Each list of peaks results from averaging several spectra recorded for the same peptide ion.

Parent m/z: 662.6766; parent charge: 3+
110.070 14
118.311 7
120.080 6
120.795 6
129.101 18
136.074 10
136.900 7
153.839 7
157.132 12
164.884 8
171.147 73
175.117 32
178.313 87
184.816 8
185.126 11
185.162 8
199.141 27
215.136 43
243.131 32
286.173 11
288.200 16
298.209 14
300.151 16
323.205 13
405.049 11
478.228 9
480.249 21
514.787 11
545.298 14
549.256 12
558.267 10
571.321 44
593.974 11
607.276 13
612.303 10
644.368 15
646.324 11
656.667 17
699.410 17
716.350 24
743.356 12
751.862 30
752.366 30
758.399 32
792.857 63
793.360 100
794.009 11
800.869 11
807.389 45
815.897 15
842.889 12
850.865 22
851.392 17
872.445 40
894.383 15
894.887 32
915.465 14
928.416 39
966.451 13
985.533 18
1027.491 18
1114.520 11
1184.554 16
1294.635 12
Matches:
* EIIQAHDGHNLNVQLER: 0.99
Elemental formula: C84H136N28O28; Calculated mass: 1985.0079 Da; Explained intensity: 32%; Backbone bonds with an ion: 11 of 16; Organism: Escherichia coli
Annotated peaks:
| m/z | ion |
|---|---|
| 110.07 | H immonium |
| 175.12 | y1 |
| 215.14 | a2 |
| 243.13 | b2 |
| 545.30 | y4 |
| 549.26 | b10-H2O(2+) |
| 644.37 | y5 |
| 656.67 | precursor-H2O(3+) |
| 716.35 | y12(2+) |
| 743.36 | y13-NH3(2+) |
| 751.86 | y13(2+) |
| 752.37 | y13(2+) M+1 |
| 758.40 | y6 |
| 807.39 | b7 |
| 815.90 | y14(2+) |
| 872.45 | y15(2+) |
| 985.53 | y8 |
| 1294.64 | y11 |

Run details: This one is from Escherichia coli. Fragmentation type: HCD.